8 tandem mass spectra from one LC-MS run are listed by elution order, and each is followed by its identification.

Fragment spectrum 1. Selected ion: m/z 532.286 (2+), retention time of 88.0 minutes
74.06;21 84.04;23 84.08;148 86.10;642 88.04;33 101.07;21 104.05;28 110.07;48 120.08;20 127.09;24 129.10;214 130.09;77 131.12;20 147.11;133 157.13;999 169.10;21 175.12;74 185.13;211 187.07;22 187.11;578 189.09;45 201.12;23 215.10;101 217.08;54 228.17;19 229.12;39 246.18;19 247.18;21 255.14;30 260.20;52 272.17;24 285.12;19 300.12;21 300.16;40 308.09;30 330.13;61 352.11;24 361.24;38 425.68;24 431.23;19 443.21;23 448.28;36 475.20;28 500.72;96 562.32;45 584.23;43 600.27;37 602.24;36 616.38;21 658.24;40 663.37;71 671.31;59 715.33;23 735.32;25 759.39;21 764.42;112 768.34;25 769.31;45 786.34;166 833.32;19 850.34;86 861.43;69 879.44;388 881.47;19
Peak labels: 147.11 y1 +K, 260.20 y2 +I, 361.24 y3 +T, 448.28 y4 +S, 562.32 y5 +N, 663.37 y6 +T, 764.42 y7 +T, 879.44 y8 +D, 185.13 b2 +AI, 300.16 b3 +D, 129.10 y1-H2O, 130.09 y1-NH3, 861.43 y8-H2O, 157.13 a2, 189.09 int ST, 201.12 int ID-CO, 217.08 int DT, 229.12 int ID, 74.06 imm(T), 84.08 imm(K-NH3), 86.10 imm(L/I), 88.04 imm(D)
Sequence: AIDTTNSTIK
Probability: 0.99
Formula: C44H78N12O18 | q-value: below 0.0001 | Protein's organism: Danio rerio

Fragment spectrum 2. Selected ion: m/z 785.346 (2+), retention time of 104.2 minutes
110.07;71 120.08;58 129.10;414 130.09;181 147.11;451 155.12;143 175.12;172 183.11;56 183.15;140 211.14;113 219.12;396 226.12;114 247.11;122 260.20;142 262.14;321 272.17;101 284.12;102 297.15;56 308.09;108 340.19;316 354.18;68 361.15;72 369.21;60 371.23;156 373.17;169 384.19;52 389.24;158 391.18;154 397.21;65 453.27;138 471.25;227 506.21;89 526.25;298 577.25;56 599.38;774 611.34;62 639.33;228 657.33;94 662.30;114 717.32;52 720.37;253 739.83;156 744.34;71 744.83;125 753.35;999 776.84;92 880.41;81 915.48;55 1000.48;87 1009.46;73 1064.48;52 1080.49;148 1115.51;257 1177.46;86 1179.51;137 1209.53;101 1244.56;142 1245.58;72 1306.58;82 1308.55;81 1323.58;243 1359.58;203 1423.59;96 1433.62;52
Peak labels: 147.11 y1 +K, 262.14 y2 +D, 391.18 y3 +E, 506.21 y4 +D, 577.25 y5 +A, 880.41 y7 +RF, 1009.46 y8 +E, 1080.49 y9 +A, 1209.53 y10 +E, 1323.58 y11 +N, 662.30 y11++, 247.11 b2 +M[+15.9949]V, 361.15 b3 +N, 1064.48 b9, 1179.51 b10 +D, 1308.55 b11 +E, 129.10 y1-H2O, 130.09 y1-NH3, 373.17 y3-H2O, 183.11 b2-CH4SO, 297.15 b3-CH4SO, 1000.48 b9-CH4SO, 1115.51 b10-CH4SO, 1244.56 b11-CH4SO, 1359.58 b12-CH4SO, 219.12 a2, 753.35 p-CH4SO++, 120.08 imm(F)
Sequence: M[+15.9949]VNEAERFADEDK
Probability: 0.99
Formula: C64H100N18O26S | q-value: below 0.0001 | Protein's organism: Danio rerio

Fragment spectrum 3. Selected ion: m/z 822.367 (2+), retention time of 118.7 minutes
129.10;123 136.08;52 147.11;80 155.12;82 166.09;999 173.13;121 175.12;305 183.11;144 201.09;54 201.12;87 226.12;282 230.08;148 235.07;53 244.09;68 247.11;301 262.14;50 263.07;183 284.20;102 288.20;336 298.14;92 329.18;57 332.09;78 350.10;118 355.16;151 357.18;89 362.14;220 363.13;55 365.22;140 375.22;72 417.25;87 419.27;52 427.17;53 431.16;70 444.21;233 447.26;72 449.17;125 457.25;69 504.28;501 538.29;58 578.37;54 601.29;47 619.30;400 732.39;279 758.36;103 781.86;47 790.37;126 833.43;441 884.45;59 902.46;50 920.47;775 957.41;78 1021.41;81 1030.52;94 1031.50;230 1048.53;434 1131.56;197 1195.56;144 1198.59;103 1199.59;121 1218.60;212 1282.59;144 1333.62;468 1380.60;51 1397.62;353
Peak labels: 175.12 y1 +R, 288.20 y2 +I, 417.25 y3 +E, 504.28 y4 +S, 619.30 y5 +D, 732.39 y6 +L, 833.43 y7 +T, 920.47 y8 +S, 1048.53 y9 +Q, 1195.56 y10 +M[+15.9949], 1282.59 y11 +S, 1397.62 y12 +D, 247.11 b2 +VM[+15.9949], 362.14 b3 +D, 449.17 b4 +S, 601.29 y5-H2O, 902.46 y8-H2O, 1030.52 y9-H2O, 1031.50 y9-NH3, 1131.56 y10-CH4SO, 1218.60 y11-CH4SO, 1333.62 y12-CH4SO, 1380.60 y12-NH3, 183.11 b2-CH4SO, 298.14 b3-CH4SO, 431.16 b4-H2O, 790.37 p-CH4SO++, 235.07 int SM[+15.9949], 263.07 int M[+15.9949]D, 332.09 int M[+15.9949]DS-H2O, 350.10 int M[+15.9949]DS, 363.13 int SM[+15.9949]Q
Sequence: VM[+15.9949]DSM[+15.9949]QSTLDSEIR
Probability: 0.99
Formula: C64H110N18O28S2 | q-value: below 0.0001

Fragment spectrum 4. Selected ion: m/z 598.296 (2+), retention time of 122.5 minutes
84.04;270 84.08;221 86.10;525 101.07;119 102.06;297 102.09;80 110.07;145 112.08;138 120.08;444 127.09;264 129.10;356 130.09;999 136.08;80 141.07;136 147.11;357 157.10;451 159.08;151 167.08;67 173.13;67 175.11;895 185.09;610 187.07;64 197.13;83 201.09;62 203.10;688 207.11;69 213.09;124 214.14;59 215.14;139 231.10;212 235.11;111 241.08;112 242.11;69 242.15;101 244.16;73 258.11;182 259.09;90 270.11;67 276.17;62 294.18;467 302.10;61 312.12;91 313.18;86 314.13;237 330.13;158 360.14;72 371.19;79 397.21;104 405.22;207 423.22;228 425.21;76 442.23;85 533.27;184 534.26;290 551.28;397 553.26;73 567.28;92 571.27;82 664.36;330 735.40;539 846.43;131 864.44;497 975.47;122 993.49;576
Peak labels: 147.11 y1 +K, 294.18 y2 +F, 423.22 y3 +E, 551.28 y4 +Q, 664.36 y5 +I, 735.40 y6 +A, 864.44 y7 +E, 993.49 y8 +E, 203.10 b2 +TT, 129.10 y1-H2O, 130.09 y1-NH3, 276.17 y2-H2O, 405.22 y3-H2O, 533.27 y4-H2O, 534.26 y4-NH3, 846.43 y7-H2O, 975.47 y8-H2O, 185.09 b2-H2O, 314.13 b3-H2O, 175.11 a2, 201.09 int EA, 213.09 int TE-H2O, 231.10 int TE, 241.08 int EE-H2O, 242.15 int IQ, 258.11 int QE, 259.09 int EE, 312.12 int EEA-H2O, 313.18 int AIQ, 330.13 int EEA, 360.14 int TEE, 371.19 int IQE, 442.23 int EAIQ, 84.04 imm(E-H2O), 84.08 imm(K-NH3), 86.10 imm(L/I), 101.07 imm(Q), 102.06 imm(E), 120.08 imm(F)
Sequence: TTEEAIQEFK
Probability: 0.99
Formula: C52H82N12O20 | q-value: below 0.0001 | Protein's organism: Danio rerio

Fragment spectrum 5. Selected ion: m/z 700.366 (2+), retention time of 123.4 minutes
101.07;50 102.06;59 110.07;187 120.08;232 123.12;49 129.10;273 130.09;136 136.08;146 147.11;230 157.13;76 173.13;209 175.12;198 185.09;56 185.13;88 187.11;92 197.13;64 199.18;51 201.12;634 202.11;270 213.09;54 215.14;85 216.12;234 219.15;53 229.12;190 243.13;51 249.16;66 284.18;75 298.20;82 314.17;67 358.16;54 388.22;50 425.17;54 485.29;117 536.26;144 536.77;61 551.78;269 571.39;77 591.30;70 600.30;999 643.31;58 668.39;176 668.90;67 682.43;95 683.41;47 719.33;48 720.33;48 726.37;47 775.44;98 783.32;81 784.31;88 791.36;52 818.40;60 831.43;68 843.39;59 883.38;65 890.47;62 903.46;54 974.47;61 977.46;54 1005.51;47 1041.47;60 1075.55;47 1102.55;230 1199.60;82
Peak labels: 147.11 y1 +K, 775.44 y6, 388.22 y6++, 890.47 y7 +D, 1005.51 y8 +D, 1102.55 y9 +P, 551.78 y9++, 1199.60 y10 +P, 600.30 y10++, 201.12 b2 +SL, 129.10 y1-H2O, 130.09 y1-NH3, 591.30 y10-H2O++, 173.13 a2, 185.09 int PD-CO, 197.13 int PV, 213.09 int PD, 229.12 int VE, 102.06 imm(E), 120.08 imm(F)
Sequence: SLPPDDFRPVEK
Probability: 0.99
Formula: C63H98N16O20 | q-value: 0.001 | Protein's organism: Danio rerio

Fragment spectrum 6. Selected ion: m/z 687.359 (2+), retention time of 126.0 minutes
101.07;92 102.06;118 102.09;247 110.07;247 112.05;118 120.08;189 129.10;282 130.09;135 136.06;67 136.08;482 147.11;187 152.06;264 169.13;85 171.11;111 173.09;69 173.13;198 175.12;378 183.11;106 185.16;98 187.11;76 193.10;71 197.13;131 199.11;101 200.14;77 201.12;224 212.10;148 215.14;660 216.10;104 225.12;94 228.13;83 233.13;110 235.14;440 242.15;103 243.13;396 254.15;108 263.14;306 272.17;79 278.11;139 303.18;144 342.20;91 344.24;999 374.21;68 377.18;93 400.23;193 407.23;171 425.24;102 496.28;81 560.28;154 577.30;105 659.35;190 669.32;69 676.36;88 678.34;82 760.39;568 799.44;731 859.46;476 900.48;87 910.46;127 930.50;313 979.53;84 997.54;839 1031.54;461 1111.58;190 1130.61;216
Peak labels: 175.12 y1 +R, 799.44 y7, 400.23 y7++, 900.48 y8 +T, 997.54 y9 +P, 1111.58 y10 +N, 263.14 b2 +VY, 377.18 b3 +N, 979.53 y9-H2O, 235.14 a2, 136.08 imm(Y)
Sequence: VYNPTPNSLNVR
Probability: 0.90
Formula: C60H96N18O19 | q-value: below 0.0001 | Protein's organism: Danio rerio
Likely interfering peptide: EIVTAVTVQEQR, charge 2, m/z 686.87; its peaks: 243.13 b2, 303.18 y2, 342.20 b3, 560.28 y4, 659.35 y5, 760.39 y6, 859.46 y7, 930.50 y8, 1031.54 y9, 1130.61 y10

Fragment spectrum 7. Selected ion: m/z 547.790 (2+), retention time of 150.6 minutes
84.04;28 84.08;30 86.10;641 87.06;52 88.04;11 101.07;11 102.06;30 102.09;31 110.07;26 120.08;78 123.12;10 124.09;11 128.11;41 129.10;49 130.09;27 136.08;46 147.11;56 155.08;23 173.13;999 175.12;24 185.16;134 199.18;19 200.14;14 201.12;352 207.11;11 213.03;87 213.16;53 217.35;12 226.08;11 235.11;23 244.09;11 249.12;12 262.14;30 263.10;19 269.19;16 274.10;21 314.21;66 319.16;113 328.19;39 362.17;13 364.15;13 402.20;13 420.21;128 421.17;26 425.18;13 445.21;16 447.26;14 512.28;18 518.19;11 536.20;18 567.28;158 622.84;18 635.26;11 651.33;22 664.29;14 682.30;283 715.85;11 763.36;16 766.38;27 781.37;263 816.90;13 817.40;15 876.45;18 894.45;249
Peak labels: 147.11 y1 +K, 262.14 y2 +D, 319.16 y3 +G, 420.21 y4 +T, 567.28 y5 +F, 682.30 y6 +D, 781.37 y7 +V, 894.45 y8 +I, 201.12 b2 +SI, 314.21 b3 +I, 129.10 y1-H2O, 130.09 y1-NH3, 402.20 y4-H2O, 664.29 y6-H2O, 763.36 y7-H2O, 876.45 y8-H2O, 173.13 a2, 185.16 int IV-CO, 213.16 int IV, 235.11 int DF-CO, 249.12 int FT, 263.10 int DF, 274.10 int TGD, 328.19 int IVD, 362.17 int VDF, 364.15 int DFT, 84.08 imm(K-NH3), 86.10 imm(L/I), 88.04 imm(D), 120.08 imm(F)
Sequence: SIIVDFTGDK
Probability: 0.99
Formula: C49H79N11O17 | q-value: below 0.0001 | Protein's organism: Danio rerio

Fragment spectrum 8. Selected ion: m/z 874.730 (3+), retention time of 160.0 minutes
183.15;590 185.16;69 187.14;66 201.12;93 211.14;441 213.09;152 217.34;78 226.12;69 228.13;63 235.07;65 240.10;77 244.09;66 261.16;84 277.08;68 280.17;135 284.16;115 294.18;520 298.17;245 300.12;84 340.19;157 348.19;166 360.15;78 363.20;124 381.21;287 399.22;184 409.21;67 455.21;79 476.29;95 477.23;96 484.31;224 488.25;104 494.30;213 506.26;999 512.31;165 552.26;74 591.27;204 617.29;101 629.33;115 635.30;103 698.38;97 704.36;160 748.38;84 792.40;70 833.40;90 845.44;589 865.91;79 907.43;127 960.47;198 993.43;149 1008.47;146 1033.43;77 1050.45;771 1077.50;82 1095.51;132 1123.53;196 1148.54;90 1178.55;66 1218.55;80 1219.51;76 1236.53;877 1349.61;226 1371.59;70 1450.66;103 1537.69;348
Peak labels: 294.18 y2 +FK, 409.21 y3 +D, 506.26 y4 +P, 635.30 y5 +E, 748.38 y6 +L, 845.44 y7 +P, 960.47 y8 +D, 1123.53 y9 +Y, 629.33 b6, 792.40 b7 +Y, 907.43 b8 +D, 1008.47 b9 +T, 1095.51 b10 +S, 1371.59 b12 +M[+15.9949]E, 488.25 y4-H2O, 617.29 y5-H2O, 280.17 b3-NH3, 1077.50 b10-H2O, 1178.55 b11-CH4SO, 1050.45 b18-NH3++, 340.19 int PLE, 360.15 int PDF, 455.21 int DPLE, 552.26 int PLEPD
Sequence: KPAQGFYDTSM[+15.9949]EQYDPLEPDFK
Probability: 0.99
Formula: C118H168N26O40S | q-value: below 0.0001 | Protein's organism: Danio rerio

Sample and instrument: In terms of species, the sample is from Danio rerio. Protein cleavage by trypsin. Data acquired on Q Exactive.